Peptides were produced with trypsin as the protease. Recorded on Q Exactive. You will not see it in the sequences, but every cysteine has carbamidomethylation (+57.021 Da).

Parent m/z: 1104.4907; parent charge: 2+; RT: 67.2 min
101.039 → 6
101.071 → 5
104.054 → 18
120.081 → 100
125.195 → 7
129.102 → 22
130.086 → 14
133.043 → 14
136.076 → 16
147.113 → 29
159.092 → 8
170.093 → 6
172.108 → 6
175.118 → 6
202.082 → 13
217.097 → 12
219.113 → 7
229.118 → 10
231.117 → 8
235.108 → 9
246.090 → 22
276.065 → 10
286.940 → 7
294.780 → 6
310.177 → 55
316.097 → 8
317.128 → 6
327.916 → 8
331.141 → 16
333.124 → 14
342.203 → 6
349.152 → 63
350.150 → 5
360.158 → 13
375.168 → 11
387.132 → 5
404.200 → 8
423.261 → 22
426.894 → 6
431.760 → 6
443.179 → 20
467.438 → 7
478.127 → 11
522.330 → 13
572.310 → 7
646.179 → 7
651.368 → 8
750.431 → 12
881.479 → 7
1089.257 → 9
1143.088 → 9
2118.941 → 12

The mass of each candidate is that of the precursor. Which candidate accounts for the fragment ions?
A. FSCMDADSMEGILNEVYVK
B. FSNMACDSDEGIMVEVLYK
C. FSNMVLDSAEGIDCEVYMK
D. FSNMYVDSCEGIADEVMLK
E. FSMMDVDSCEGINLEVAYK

B (FSNMACDSDEGIMVEVLYK). A count of matched b and y ions gives 2 for A, 9 for B, 3 for C, 3 for D and 3 for E.

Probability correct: 0.99
Assigned peaks: 147.113: y1, 310.177: y2, 423.261: y3, 522.330: y4, 651.368: y5, 750.431: y6, 881.479: y7, 235.108: b2, 349.152: b3, 129.102: y1-H2O, 130.086: y1-NH3, 217.097: b2-H2O, 331.141: b3-H2O, 202.082: internal SN, 229.118: internal VE, 231.117: internal MV, 246.090: internal NM, 276.065: internal CD, 317.128: internal NMA, 333.124: internal SNM, 342.203: internal EVL, 360.158: internal MVE, 478.127: internal CDSD, 104.054: imm. M, 120.081: imm. F, 133.043: imm. C(cam), 136.076: imm. Y